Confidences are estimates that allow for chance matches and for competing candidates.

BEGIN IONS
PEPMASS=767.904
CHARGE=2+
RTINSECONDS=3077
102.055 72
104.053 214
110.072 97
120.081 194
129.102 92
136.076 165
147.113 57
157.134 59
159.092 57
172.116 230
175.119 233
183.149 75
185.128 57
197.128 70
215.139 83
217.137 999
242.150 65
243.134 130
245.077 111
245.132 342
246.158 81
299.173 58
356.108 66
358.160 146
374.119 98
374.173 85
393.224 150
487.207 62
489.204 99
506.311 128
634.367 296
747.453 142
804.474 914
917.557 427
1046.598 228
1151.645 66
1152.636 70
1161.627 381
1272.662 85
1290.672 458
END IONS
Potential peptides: {"MLEDELGIQIFAR": "very high, 99%"}
Modified residues: none
Formula: C68H111N17O21S
Share of listed intensity explained: 85%
Bond coverage: 11 of 12
Neutral mass: 1533.793 Da
Order not fixed by the main ion series: M1-L2
Fragment annotation: 102.055 imm(E), 104.053 imm(M), 120.081 imm(F), 175.119 y1, 215.139 int LE-CO, 217.137 a2, 242.150 int IQ, 243.134 int LE, 245.077 int ED, 245.132 b2, 246.158 y2, 299.173 int GIQ, 356.108 int EDE-H2O, 358.160 int LED, 374.119 int EDE, 374.173 b3, 393.224 y3, 487.207 int LEDE, 489.204 b4, 506.311 y4, 634.367 y5, 747.453 y6, 804.474 y7, 917.557 y8, 1046.598 y9, 1161.627 y10, 1272.662 y11-H2O, 1290.672 y11

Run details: The digesting enzyme was trypsin. Acquisition was done on Q Exactive.